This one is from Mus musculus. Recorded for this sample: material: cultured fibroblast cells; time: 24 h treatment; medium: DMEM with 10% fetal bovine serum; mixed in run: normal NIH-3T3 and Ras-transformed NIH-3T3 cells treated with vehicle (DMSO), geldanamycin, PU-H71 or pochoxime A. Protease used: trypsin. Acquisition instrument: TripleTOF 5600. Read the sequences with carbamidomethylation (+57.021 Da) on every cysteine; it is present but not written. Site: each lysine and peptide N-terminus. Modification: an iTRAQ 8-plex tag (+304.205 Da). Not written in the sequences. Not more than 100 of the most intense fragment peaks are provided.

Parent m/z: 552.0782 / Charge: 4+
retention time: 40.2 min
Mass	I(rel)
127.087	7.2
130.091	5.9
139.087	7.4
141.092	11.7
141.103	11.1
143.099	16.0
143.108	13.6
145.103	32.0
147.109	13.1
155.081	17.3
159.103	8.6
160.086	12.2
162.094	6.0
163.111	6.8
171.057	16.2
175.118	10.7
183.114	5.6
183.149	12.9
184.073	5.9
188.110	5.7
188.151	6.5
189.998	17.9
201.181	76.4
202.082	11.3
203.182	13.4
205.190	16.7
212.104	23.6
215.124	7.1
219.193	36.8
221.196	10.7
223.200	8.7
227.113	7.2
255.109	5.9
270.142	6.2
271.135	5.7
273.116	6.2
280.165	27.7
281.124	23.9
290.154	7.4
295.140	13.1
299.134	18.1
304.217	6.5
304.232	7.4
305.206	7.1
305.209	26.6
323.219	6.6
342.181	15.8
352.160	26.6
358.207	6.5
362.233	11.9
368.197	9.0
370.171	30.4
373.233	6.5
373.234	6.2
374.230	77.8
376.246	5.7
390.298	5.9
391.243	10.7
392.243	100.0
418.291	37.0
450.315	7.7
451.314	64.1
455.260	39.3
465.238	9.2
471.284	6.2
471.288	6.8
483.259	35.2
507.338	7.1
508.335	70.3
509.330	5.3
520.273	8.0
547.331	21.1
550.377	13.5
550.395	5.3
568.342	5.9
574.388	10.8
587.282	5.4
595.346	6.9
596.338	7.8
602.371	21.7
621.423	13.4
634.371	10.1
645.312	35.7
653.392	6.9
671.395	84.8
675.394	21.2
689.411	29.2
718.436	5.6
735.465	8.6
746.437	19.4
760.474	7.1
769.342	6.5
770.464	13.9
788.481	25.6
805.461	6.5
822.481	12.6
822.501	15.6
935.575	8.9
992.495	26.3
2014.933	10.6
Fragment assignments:
int GGS: 202.08
int PGG: 212.10
int GGSA: 273.12
int PGGS: 299.13
intact tag: 305.21
int PGGSA: 370.17
b1: 392.24
y1: 451.31
b2-H2O: 471.29
y2: 508.34
a3: 574.39
b3: 602.37
y3: 621.42
b4-H2O: 671.40
b4: 689.41
y4-NH3: 718.44
y4: 735.47
b5-H2O: 770.46
b5: 788.48
y5-NH3: 805.46
y5: 822.50
y6: 935.58
ID: SPISVPGGSALISNLGK - 99%
Elemental formula: C84[13C]14H169N25[15N]2O29
Theoretical neutral mass: 2204.2990 Da
Cleavages seen: 10 of 16
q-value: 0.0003
Protein: Host cell factor 1 (Hcfc1, Q61191)
Observed mass: 2204.284 Da
Residues whose order the peaks leave open: P2-I3, P6-L11